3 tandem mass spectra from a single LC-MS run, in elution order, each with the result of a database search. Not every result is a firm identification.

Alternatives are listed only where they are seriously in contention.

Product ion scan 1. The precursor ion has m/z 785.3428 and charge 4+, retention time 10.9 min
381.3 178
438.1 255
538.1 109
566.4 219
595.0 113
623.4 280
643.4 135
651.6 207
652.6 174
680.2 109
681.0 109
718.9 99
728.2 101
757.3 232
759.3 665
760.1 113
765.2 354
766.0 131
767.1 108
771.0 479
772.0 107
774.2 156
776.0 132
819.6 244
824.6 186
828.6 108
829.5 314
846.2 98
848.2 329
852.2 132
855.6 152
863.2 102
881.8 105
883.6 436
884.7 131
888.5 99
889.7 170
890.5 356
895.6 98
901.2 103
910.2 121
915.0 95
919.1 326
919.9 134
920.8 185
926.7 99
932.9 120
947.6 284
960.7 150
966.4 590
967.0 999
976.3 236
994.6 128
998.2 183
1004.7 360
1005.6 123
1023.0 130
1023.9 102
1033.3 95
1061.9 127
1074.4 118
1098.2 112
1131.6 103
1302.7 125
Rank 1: unidentified

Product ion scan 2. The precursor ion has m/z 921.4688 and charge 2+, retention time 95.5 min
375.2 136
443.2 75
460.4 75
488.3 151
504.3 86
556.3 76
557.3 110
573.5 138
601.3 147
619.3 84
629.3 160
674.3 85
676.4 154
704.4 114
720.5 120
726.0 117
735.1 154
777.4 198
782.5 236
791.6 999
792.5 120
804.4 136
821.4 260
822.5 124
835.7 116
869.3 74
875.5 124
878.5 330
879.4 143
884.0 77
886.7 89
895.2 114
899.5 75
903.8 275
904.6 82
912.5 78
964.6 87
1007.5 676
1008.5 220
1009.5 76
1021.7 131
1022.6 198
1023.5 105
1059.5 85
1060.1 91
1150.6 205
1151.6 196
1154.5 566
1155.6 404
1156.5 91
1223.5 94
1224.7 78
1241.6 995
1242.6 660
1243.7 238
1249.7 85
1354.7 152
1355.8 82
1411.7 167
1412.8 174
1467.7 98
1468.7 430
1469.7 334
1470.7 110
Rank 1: LFIGGLSFETTD[+57.0215]ESLR (confidence 40%) / LFIGGLSFE[+57.0215]TTDESLR (confidence 25%) / LFIGGLSFETTDE[+57.0215]SLR (confidence 10%)
Explained peaks for the leading candidate: 375.2 y3; 504.3 y4; 676.4 y5; 777.4 y6; 878.5 y7; 1007.5 y8; 1154.5 y9; 1241.6 y10; 1354.7 y11; 1411.7 y12; 1468.7 y13; 735.1 y13(2+); 791.6 y14(2+); 488.3 b5; 601.3 b6; 835.7 b8; 964.6 b9; 1467.7 b13; 460.4 a5; 573.5 a6; 912.5 parent-H2O(2+); 879.4 y7 iso1; 1008.5 y8 iso1; 1155.6 y9 iso1; 1242.6 y10 iso1; 1355.8 y11 iso1; 1412.8 y12 iso1; 1469.7 y13 iso1

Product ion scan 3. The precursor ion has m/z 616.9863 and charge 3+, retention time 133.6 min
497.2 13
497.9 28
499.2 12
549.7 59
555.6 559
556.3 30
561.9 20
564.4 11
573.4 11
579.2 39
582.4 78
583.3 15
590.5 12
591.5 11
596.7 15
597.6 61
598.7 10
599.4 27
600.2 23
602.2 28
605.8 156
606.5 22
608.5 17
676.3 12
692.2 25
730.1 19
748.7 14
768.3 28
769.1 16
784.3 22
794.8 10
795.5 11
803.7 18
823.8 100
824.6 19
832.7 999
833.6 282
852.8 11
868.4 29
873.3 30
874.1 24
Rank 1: no peptide assigned

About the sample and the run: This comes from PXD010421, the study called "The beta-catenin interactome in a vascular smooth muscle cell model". Species of origin: Rattus norvegicus. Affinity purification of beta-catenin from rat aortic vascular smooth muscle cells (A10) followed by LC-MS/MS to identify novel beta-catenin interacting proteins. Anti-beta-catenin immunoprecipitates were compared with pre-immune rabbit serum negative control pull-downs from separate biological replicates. Sample details: strain: A10 (ATCC CRL-1476); material: aortic vascular smooth muscle cells; medium: high glucose DMEM with 10% fetal bovine serum; treatment: anti-beta-catenin antibody pull-down; extract: immunoprecipitate eluate. Digestion protease: trypsin. Mass spectrometer: LTQ Orbitrap Elite. Fragmentation method: CID. Fragment m/z values are accurate only to about 0.5.